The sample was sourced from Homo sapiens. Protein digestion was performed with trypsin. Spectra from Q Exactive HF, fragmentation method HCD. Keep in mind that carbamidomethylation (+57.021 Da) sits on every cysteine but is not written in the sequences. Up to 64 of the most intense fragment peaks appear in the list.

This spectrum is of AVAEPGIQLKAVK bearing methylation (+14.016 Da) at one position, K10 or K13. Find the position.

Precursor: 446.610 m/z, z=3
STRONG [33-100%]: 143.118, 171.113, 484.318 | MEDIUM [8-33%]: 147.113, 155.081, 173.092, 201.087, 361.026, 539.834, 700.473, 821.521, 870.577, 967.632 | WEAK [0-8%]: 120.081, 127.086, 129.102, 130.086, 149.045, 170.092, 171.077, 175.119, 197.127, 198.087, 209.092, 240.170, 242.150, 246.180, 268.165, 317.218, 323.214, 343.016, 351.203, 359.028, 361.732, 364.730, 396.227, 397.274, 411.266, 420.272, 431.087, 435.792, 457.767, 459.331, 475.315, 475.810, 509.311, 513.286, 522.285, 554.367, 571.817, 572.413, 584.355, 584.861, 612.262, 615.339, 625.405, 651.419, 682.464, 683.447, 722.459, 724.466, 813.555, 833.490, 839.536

Agreement with y1 at 147.113, y2 at 246.180 and y3 at 317.218 is found for K10 but not for K13. Site = K10; peptide = AVAEPGIQLK[Methyl]AVK.

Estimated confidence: 90%
Peak annotations: 147.113 (y1) | 246.180 (y2) | 317.218 (y3) | 459.331 (y4) | 572.413 (y5) | 700.473 (y6) | 813.555 (y7) | 870.577 (y8) | 435.792 (y8^2) | 967.632 (y9) | 484.318 (y9^2) | 584.355 (y11^2) | 171.113 (b2) | 242.150 (b3) | 129.102 (y1-18) | 130.086 (y1-17) | 683.447 (y6-17) | 475.810 (y9-17^2) | 539.834 (y10-18^2) | 143.118 (a2) | 127.086 (PG-28 internal) | 155.081 (PG internal) | 173.092 (AE-28 internal) | 201.087 (AE internal) | 268.165 (PGI internal) | 396.227 (PGIQ internal) | 509.311 (PGIQL internal) | 651.419 (PGIQLK[Methyl] internal) | 584.861 (y11^2 iso1)